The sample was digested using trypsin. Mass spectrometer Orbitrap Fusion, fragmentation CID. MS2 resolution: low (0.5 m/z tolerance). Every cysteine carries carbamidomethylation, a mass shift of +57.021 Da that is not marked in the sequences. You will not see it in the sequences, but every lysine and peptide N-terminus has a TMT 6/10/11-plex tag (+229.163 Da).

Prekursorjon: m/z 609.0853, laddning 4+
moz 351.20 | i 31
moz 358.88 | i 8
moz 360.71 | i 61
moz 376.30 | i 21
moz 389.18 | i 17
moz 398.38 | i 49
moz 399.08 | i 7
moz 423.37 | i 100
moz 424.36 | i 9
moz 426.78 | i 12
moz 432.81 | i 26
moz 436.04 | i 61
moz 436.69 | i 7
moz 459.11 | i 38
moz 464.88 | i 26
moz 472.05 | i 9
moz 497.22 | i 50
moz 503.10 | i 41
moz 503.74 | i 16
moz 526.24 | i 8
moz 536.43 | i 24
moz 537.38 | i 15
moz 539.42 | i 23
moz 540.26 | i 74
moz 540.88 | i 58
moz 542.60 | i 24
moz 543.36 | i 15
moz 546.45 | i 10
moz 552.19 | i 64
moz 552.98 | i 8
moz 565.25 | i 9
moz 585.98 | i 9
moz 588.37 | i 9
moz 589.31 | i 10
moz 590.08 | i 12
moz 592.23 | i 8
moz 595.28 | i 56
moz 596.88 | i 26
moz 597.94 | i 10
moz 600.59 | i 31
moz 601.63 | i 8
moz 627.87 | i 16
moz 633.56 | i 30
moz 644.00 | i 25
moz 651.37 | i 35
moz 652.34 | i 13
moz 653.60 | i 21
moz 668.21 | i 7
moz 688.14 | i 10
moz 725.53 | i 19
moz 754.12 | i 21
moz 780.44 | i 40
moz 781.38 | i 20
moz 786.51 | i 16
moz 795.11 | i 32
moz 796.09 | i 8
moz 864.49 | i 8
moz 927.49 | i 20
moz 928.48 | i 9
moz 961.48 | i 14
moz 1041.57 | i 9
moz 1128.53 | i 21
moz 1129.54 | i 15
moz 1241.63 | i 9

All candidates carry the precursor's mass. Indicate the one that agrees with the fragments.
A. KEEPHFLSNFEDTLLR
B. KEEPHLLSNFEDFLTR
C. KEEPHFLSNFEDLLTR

The answer is B, KEEPHLLSNFEDFLTR. Number of matched b and y ions: 7 for A, 25 for B and 8 for C.

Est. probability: 0.99
Assignments: y3 at 389.18 | y4 at 536.43 | y5 at 651.37 | y6 at 780.44 | y7 at 927.49 | y8 at 1041.57 | y9 at 1128.53 | y9^2+ at 565.25 | y10 at 1241.63 | y13^2+ at 795.11 | b2^2+ at 358.88 | b3^2+ at 423.37 | b4^2+ at 472.05 | b5^2+ at 540.26 | b6^2+ at 596.88 | b7^2+ at 653.60 | b9^3+ at 503.10 | b10^3+ at 552.19 | b11^3+ at 595.28 | b8-H2O^2+ at 688.14 | b12^3+ or y5-H2O at 633.56 | b9^2+ or b15^3+ at 754.12 | y5 M+1 at 652.34 | y6 M+1 at 781.38 | y7 M+1 at 928.48 | y9 M+1 at 1129.54